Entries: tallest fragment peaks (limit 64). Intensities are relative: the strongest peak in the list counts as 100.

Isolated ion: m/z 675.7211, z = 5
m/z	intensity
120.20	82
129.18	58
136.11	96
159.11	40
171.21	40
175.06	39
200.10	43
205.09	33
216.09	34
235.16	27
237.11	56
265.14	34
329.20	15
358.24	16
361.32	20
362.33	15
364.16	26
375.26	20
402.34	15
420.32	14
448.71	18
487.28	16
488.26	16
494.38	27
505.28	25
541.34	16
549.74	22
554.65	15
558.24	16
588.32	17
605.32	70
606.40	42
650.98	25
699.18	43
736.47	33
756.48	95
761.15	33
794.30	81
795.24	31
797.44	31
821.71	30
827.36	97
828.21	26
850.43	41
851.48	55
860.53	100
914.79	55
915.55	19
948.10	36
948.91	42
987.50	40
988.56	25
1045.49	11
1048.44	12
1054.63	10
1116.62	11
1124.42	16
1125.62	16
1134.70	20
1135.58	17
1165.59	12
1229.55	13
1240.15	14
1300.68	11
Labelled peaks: 860.53 [b16-H2O^2 or y22^3], 827.36 [y21^3], 136.11 [imm. Y], 756.48 [y19^3], 120.20 [imm. F], 794.30 [y20^3], 605.32 [y4], 914.79 [y23^3], 699.18 [y17^3], 850.43 [y6], 987.50 [y7], 159.11 [imm. W], 175.06 [y1], 948.10 [y24^3], 205.09 [b2], 736.47 [y5], 797.44 [b7], 494.38 [y7^2], 988.56 [y7 iso1], 505.28 [a5], 650.98 [y10^2], 361.32 [y2], 448.71 [b8^2], 588.32 [y4-NH3], 558.24 [y8^2], 420.32 [b4], 1240.15 [y21^2], 1229.55 [y9], 1165.59 [b11], 1048.44 [y17^2], 1300.68 [y10]
Proposed peptide: FGTNITYVVIGDGRDEEHAANQHNMPFWR
Confidence: high
Modified residues: none; Formula: C149H216N44O45S; Theoretical neutral mass: 3373.5687 Da; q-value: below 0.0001; Precursor neutral mass: 3373.569 Da

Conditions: Organism(s): Homo sapiens. Recorded for this sample: strain: HEK; material: cell lysate; extract: GFP-Trap immunoprecipitation, on-bead trypsin/LysC digest; time: 2 days after transfection. The protease used was trypsin. The instrument was Orbitrap Fusion, and the fragmentation method was HCD. Fragment m/z values are accurate only to about 0.5.